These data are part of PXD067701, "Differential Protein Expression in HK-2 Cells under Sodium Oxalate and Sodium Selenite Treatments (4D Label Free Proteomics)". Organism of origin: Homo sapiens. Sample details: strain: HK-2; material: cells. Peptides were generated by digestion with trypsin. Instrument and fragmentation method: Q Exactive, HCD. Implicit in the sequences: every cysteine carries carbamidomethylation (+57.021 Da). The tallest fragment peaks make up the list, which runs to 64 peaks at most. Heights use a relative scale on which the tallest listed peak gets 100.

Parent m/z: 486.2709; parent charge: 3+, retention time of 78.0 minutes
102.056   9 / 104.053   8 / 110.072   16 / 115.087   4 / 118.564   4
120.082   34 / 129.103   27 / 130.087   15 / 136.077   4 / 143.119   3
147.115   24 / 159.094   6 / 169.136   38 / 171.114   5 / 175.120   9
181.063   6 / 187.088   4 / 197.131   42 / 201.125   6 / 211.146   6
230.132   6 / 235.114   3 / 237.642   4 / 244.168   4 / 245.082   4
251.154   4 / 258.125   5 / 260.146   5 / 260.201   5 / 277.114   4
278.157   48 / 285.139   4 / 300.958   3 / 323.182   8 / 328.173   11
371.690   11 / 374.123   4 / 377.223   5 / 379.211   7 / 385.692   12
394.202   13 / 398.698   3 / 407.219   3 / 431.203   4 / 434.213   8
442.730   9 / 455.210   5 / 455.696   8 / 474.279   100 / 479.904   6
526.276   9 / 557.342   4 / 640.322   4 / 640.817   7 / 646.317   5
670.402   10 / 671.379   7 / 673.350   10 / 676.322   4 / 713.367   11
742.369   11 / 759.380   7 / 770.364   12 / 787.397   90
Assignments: 104.05 imm(M) | 110.07 imm(H) | 120.08 imm(F) | 129.10 y1-H2O | 130.09 y1-NH3 | 143.12 int. GL-CO | 147.12 y1 | 169.14 int. PV-CO | 171.11 int. GL | 197.13 int. PV | 237.64 y4++ | 251.15 int. LH | 260.15 y2-H2O | 278.16 y2 | 285.14 int. HF | 328.17 b6-H2O++ | 377.22 y3 | 379.21 b4 | 385.69 b7-NH3++ | 394.20 b7++ | 434.21 b8-NH3++ | 442.73 b8++ | 474.28 y4 | 526.28 b5 | 670.40 y6 | 673.35 b6 | 770.36 b7-NH3 | 787.40 b7
Match: AGLHFFNPVPVMK
Posterior probability: 99%
Molecular formula: C70H105N17O15S | Monoisotopic mass: 1455.7697 Da | Peptide ends: one end was not made by the enzyme | Order taken from the database: A1-H4